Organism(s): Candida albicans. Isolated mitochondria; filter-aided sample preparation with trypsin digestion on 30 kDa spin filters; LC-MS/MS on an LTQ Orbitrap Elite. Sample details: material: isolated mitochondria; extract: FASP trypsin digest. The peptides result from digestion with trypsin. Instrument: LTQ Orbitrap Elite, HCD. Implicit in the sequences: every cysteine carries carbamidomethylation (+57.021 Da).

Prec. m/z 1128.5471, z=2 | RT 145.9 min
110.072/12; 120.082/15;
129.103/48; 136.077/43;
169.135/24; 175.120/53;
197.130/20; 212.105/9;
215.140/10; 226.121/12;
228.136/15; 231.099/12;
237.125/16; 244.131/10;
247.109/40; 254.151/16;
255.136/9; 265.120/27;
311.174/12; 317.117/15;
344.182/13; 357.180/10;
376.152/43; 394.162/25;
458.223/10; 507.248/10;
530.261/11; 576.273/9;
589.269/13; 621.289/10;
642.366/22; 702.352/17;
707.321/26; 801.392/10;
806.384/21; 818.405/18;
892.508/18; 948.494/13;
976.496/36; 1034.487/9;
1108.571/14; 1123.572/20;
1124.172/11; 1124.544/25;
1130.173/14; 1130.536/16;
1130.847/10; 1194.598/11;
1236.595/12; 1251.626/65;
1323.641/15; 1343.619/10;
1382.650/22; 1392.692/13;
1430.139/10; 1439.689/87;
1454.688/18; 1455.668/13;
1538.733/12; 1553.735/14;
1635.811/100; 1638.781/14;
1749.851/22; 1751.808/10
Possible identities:
1. YTELNPVGMGAFGLVCSAVDR (99%)
PTMs: only the fixed ones; Chemical formula: C98H154N26O31S2; Precursor error: +3.6 ppm; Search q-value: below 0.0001; Residues whose order the peaks leave open: Y1-T2, G13-L14, C16-D20
What each peak is:
110.072/12 <n/a>; 120.082/15 <F immonium>;
129.103/48 <n/a>; 136.077/43 <Y immonium>;
169.135/24 <internal PV-CO>; 175.120/53 <y1>;
197.130/20 <internal PV>; 212.105/9 <internal NP>;
215.140/10 <n/a>; 226.121/12 <n/a>;
228.136/15 <internal LN>; 231.099/12 <internal TE>;
237.125/16 <a2>; 244.131/10 <n/a>;
247.109/40 <b2-H2O>; 254.151/16 <internal PVG>;
255.136/9 <n/a>; 265.120/27 <b2>;
311.174/12 <internal NPV>; 317.117/15 <n/a>;
344.182/13 <internal TEL>; 357.180/10 <internal ELN>;
376.152/43 <b3-H2O>; 394.162/25 <b3>;
458.223/10 <n/a>; 507.248/10 <b4>;
530.261/11 <y5-NH3>; 576.273/9 <n/a>;
589.269/13 <n/a>; 621.289/10 <b5>;
642.366/22 <n/a>; 702.352/17 <n/a>;
707.321/26 <y6>; 801.392/10 <n/a>;
806.384/21 <y7>; 818.405/18 <y16 2+>;
892.508/18 <n/a>; 948.494/13 <n/a>;
976.496/36 <y9>; 1034.487/9 <n/a>;
1108.571/14 <n/a>; 1123.572/20 <y10>;
1124.172/11 <n/a>; 1124.544/25 <n/a>;
1130.173/14 <n/a>; 1130.536/16 <n/a>;
1130.847/10 <n/a>; 1194.598/11 <y11>;
1236.595/12 <n/a>; 1251.626/65 <y12>;
1323.641/15 <n/a>; 1343.619/10 <n/a>;
1382.650/22 <y13>; 1392.692/13 <n/a>;
1430.139/10 <n/a>; 1439.689/87 <y14>;
1454.688/18 <n/a>; 1455.668/13 <n/a>;
1538.733/12 <y15>; 1553.735/14 <n/a>;
1635.811/100 <y16>; 1638.781/14 <n/a>;
1749.851/22 <y17>; 1751.808/10 <n/a>